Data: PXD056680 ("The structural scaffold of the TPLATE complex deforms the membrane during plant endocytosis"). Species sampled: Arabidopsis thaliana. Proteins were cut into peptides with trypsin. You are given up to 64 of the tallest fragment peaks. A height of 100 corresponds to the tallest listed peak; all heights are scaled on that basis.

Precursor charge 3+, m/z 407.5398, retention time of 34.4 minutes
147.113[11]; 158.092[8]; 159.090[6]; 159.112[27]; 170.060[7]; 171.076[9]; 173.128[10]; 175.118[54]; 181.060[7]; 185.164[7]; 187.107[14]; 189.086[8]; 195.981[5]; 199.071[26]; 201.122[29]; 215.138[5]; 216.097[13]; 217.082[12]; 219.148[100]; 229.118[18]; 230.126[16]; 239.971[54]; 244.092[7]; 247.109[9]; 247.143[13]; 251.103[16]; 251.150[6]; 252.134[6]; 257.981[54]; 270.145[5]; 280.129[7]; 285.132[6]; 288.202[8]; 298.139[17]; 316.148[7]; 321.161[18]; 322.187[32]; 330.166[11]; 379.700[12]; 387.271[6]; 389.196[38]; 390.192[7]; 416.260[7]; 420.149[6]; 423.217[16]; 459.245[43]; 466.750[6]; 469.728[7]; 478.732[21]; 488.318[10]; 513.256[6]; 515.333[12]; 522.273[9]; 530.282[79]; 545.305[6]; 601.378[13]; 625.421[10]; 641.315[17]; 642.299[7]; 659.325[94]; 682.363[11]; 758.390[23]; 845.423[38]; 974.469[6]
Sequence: FVESVEAHFR [0.99]
Modifications: none
Backbone bonds with an ion: 8 of 9
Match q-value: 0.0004
Neutral mass: 1219.598 Da
Residues the ladder does not order: F1-V2
Marked peaks: y1-NH3 158.092, int SV-CO 159.112, y1 175.118, int SV 187.107, int ES-CO 189.086, int ES-H2O 199.071, int VE-CO 201.122, int ES 217.082, a2 219.148, int VE 229.118, y3++ 230.126, b2 247.143, int HF 285.132, int VES-H2O 298.139, int VES 316.148, y5-H2O++ 321.161, y2 322.187, y5++ 330.166, y6++ 379.700, y7++ 423.217, y3 459.245, y8-H2O++ 478.732, y4-NH3 513.256, y4 530.282, y5-H2O 641.315, y5-NH3 642.299, y5 659.325, y6 758.390, y7 845.423, y8 974.469